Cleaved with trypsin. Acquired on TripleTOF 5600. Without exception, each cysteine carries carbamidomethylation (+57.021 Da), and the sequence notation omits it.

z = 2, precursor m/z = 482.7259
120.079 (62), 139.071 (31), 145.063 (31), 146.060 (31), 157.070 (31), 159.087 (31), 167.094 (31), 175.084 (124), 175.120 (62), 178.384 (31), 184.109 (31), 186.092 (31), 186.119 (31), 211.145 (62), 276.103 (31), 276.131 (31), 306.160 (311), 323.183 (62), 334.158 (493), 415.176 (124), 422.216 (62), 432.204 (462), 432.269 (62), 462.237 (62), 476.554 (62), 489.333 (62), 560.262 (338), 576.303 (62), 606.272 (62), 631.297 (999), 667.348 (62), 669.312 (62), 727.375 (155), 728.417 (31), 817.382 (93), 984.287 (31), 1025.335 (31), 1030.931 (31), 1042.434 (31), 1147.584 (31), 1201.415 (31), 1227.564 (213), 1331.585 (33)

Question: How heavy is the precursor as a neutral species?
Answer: 963.437 Da, found by subtracting 1.00728 from the m/z and multiplying the difference by 2.

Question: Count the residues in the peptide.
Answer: Residue count: 7.

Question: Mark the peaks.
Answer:
ion	m/z
F immonium	120.079
y1	175.120
a2	306.160
b2	334.158
y3-NH3	415.176
y3	432.204
y4	560.262
y5	631.297
y6	817.382

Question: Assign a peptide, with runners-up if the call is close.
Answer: FWAQPCR - firm